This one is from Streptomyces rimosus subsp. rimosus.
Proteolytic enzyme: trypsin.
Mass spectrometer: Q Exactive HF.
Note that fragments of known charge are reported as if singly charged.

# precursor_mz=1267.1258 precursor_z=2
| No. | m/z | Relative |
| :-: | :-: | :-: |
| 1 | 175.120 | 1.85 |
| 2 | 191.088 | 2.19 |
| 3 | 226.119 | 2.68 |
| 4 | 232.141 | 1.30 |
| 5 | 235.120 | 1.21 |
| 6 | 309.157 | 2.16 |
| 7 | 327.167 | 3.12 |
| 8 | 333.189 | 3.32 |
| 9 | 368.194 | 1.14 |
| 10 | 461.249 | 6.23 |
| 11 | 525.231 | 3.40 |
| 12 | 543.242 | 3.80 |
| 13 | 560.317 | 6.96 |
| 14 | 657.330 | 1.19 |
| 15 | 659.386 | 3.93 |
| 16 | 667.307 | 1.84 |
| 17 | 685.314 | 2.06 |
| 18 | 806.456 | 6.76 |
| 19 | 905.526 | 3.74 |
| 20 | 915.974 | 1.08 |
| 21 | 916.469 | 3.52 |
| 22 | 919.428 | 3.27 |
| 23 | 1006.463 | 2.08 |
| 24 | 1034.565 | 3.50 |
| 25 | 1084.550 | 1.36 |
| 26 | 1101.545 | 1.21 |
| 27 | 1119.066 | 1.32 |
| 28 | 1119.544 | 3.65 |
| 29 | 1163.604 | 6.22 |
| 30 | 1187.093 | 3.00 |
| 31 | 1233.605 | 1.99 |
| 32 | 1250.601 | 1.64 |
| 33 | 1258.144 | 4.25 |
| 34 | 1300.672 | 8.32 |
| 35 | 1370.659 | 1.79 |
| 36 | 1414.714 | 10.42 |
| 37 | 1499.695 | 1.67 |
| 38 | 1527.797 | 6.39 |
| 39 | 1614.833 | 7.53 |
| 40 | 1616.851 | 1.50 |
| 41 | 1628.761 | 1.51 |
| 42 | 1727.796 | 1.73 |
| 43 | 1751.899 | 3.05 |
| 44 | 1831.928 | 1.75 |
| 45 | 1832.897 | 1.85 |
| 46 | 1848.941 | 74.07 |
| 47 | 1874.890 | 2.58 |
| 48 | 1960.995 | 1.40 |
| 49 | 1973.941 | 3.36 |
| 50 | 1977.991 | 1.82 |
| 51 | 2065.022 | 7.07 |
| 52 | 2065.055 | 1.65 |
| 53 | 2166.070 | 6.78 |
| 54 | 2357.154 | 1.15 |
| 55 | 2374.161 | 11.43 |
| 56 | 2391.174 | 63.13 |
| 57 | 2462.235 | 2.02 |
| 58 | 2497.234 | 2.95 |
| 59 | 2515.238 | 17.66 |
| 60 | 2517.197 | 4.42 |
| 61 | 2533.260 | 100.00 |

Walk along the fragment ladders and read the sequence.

For precursor m/z 1267.1258 and charge 2+: neutral mass 2532.237 Da.

y series (read from the C-terminus; start 19.018, water plus a proton):
y1 175.120: +156.102 = R
y2 232.141: +57.021 = G
y3 333.189: +101.048 = T
y4 461.249: +128.060 = Q
y5 560.317: +99.068 = V
y6 659.386: +99.069 = V
y7 806.456: +147.070 = F
y8 905.526: +99.070 = V
y9 1034.565: +129.039 = E
y10 1163.604: +129.039 = E
y11 1300.672: +137.068 = H
y12 1414.714: +114.042 = N
y13 1527.797: +113.083 = L/I
y14 1614.833: +87.036 = S
y15 1751.899: +137.066 = H
y16 1848.941: +97.042 = P
y17 1977.991: +129.050 = E
y18 2065.022: +87.031 = S
y19 2166.070: +101.048 = T
y? 2391.174: +225.104 = a gap that could be P + Q
Difference between MH+ and the last y ion: 142.07 = a gap consistent with A + A

b series from the N-terminal end, starting value H+ (1.007):
b? 368.194: +367.187 = unidentified residues
b? 685.314: +317.120 = a gap that could be M + W
b? 919.428: +234.114 = a gap that could be A + Y, or F + S, or H + P
b? 1006.463: +87.035 = S
b? 1119.544: +113.081 = L/I
b? 1233.605: +114.061 = N
b? 1370.659: +137.054 = H
b? 1499.695: +129.036 = E
b? 1727.796: +228.101 = a gap that could be D + L/I, or E + V, or M + P, or N + N
b? 1973.941: +246.145 = a gap that could be F + V

From these steps alone: [142.07][225.104]TSEPHSLNHEEVFVVQTGR. L stands for leucine or isoleucine, which have the same mass.

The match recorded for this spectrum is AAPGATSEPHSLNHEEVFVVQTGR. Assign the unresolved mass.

142.07: AA, 142.074 by calculation
225.104: PGA, 225.111 by calculation
Total: 2532.236 Da calculated, 2532.237 Da from the precursor.

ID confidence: 0.99
Ion assignments: 2533.26 (precursor), 1848.94 (y16), 2391.17 (y22), 2374.16 (y22-NH3), 1414.71 (y12), 1300.67 (y11), 1614.83 (y14), 2065.02 (y18), 560.32 (y5), 2166.07 (y19), 806.46 (y7), 1527.80 (y13), 461.25 (y4), 1163.60 (y10), 659.39 (y6), 543.24 (internal PGATSE), 905.53 (y8), 1119.54 (b12), 916.47 (y16-NH3++), 1034.57 (y9), 1973.94 (b19), 333.19 (y3), 919.43 (b10), 327.17 (internal PGAT), 1751.90 (y15), 1187.09 (y22-H2O++), 226.12 (internal APG), 1874.89 (b18), 1006.46 (b11), 685.31 (b8), 2462.24 (y23), 1233.61 (b13), 175.12 (y1), 667.31 (b8-H2O), 1977.99 (y17), 1370.66 (b14), 1831.93 (y16-NH3), 1727.80 (b17), 1499.70 (b15), 1119.07 (y20++), 232.14 (y2), 1101.55 (b12-H2O), 235.12 (internal PH), 368.19 (b5), 915.97 (y16-H2O++)